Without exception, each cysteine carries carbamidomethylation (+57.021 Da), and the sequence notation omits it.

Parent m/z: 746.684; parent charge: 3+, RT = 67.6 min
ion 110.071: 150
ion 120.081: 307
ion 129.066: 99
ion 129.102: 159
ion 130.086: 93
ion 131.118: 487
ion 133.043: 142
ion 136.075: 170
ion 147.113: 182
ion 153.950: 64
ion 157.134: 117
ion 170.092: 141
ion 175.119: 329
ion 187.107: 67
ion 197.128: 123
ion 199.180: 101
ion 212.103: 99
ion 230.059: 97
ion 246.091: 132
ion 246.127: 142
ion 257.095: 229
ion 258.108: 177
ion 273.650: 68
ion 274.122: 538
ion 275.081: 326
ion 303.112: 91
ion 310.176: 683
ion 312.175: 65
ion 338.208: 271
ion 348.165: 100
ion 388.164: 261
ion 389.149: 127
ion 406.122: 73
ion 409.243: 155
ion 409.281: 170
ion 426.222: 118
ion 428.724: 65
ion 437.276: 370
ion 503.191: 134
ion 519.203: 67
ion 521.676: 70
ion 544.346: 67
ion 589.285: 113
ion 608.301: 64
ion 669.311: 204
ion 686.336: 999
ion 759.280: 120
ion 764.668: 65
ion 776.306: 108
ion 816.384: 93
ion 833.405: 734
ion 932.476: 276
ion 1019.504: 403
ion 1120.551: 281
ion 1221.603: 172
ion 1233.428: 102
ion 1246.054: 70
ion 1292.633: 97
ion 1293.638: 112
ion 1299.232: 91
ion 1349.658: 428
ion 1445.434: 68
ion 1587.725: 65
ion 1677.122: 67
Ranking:
* ICNMGAEIGATTSVFPYNHR (0.99)
Elemental formula: C96H148N28O30S2 | Calculated monoisotopic mass: 2237.0358 Da | Protein match: Aconitate hydratase, mitochondrial (ACO2, Q99798) | Location: 283-302 | Species: Homo sapiens | Measured neutral mass: 2237.030 Da | Residues whose order the peaks leave open: I1-C2, G5-E7
Annotation:
| m/z | ion |
|---|---|
| 686.336 | y5 |
| 833.405 | y6 |
| 274.122 | b2 |
| 1349.658 | y12 |
| 1019.504 | y8 |
| 175.119 | y1 |
| 275.081 | internal CN |
| 120.081 | F immonium |
| 1120.551 | y9 |
| 932.476 | y7 |
| 388.164 | b3 |
| 669.311 | y5-NH3 |
| 258.108 | internal GAE |
| 1221.603 | y10 |
| 136.075 | Y immonium |
| 110.071 | H immonium |
| 133.043 | C(cam) immonium |
| 246.127 | a2 |
| 246.091 | internal NM |
| 389.149 | internal MGAE |
| 759.280 | b7-NH3 |
| 426.222 | y3 |
| 589.285 | y4 |
| 1293.638 | y11 isotope |
| 776.306 | b7 |
| 129.066 | internal GA |
| 1292.633 | y11 |
| 816.384 | y6-NH3 |
| 303.112 | internal NMG |
| 406.122 | internal CNM |
| 187.107 | internal SV |
| 519.203 | b4 |
| 312.175 | y2 |

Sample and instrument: Sample origin: Homo sapiens. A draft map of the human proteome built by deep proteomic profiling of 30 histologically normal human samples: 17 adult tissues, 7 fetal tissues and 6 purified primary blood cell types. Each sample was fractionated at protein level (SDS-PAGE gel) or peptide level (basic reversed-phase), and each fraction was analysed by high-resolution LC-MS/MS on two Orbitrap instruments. Experimental condition: clinical group: histologically normal; time: adult; material: heart; extract: basic reversed-phase peptide fractionation; method: basic reversed-phase fractionation, LTQ Orbitrap Elite; fraction: 23. Fragmentation = HCD.